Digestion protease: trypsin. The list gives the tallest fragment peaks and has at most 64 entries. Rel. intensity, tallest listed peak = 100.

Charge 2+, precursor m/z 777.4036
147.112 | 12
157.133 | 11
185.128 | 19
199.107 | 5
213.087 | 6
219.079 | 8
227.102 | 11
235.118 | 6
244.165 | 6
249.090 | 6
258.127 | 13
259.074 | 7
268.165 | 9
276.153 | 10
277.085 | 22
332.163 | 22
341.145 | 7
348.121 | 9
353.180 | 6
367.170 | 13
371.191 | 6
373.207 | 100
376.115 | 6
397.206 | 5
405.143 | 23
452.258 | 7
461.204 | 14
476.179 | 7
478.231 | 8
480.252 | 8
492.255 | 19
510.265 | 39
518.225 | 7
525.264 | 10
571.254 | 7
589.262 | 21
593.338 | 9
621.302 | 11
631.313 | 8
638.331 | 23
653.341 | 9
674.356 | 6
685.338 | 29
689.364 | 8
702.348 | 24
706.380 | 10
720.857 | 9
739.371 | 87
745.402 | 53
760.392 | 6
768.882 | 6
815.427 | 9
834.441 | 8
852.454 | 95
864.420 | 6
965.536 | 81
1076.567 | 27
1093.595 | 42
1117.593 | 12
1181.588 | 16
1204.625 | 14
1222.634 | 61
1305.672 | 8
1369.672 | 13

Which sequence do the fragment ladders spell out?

Precursor record: m/z 777.4036 | charge 2+ | neutral mass 1552.793 Da.

y ladder from the C-terminus, baseline water + proton = 19.018:
y1 147.112: +128.094 = K
y2 276.153: +129.041 = E
y3 373.207: +97.054 = P
y4 510.265: +137.058 = H
y6 739.371: +229.106 = tentatively Q + T, order unknown
y7 852.454: +113.083 = L/I
y8 965.536: +113.082 = L/I
y9 1093.595: +128.059 = Q
y10 1222.634: +129.039 = E
y11 1369.672: +147.038 = M(+15.99)
Taking the last y ion from MH+ leaves 184.13 = tentatively A + L/I, order unknown

The b ions, taken from the N-terminus, build up from a proton (1.007):
b2 185.128: +184.121 = tentatively A + L/I, order unknown
b3 332.163: +147.035 = M(+15.99)
b4 461.204: +129.041 = E
b5 589.262: +128.058 = Q
b6 702.348: +113.086 = L/I
b7 815.427: +113.079 = L/I
b 1181.588: +366.161 = a gap, not read here
Mass difference, last b ion to MH+ minus H2O: 354.20 = a gap, not read here

Result: [184.121]M(ox)EQLL[229.106]HPEK, incomplete where a mass is shown. L = Leu or Ile.

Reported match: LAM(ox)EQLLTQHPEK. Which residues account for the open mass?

The gap of 184.121 is LA, calculated 184.121.
The gap of 229.106 is TQ, calculated 229.106.
The whole peptide comes to 1552.792 Da, against 1552.793 measured.

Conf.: 0.99
Peak identities: {"147.112": "y1", "157.133": "a2", "185.128": "b2", "199.107": "int(PE-CO)", "219.079": "int(AM(ox))", "227.102": "int(PE)", "235.118": "int(HP)", "249.090": "int(M(ox)E-CO)", "259.074": "int(M(ox)E-H2O)", "268.165": "b3-CH4SO", "276.153": "y2", "277.085": "int(M(ox)E)", "332.163": "b3", "348.121": "int(AM(ox)E)", "353.180": "int(EQL-H2O)", "367.170": "int(TQH)", "371.191": "int(EQL)", "373.207": "y3", "397.206": "b4-CH4SO", "405.143": "int(M(ox)EQ)", "461.204": "b4", "476.179": "int(AM(ox)EQ)", "480.252": "int(LTQH)", "492.255": "y4-H2O", "510.265": "y4", "518.225": "int(M(ox)EQL)", "525.264": "b5-CH4SO", "571.254": "b5-H2O", "589.262": "b5", "621.302": "y5-NH3", "631.313": "b11-NH3^2+", "653.341": "y11-CH4SO^2+", "685.338": "y11^2+", "702.348": "b6", "720.857": "y12^2+", "739.371": "y6", "745.402": "precursor-CH4SO^2+", "768.882": "precursor-NH3^2+", "815.427": "b7", "834.441": "y7-H2O", "852.454": "y7", "965.536": "y8", "1076.567": "y9-NH3", "1093.595": "y9", "1117.593": "b10-CH4SO", "1181.588": "b10", "1204.625": "y10-H2O", "1222.634": "y10", "1305.672": "y11-CH4SO", "1369.672": "y11"}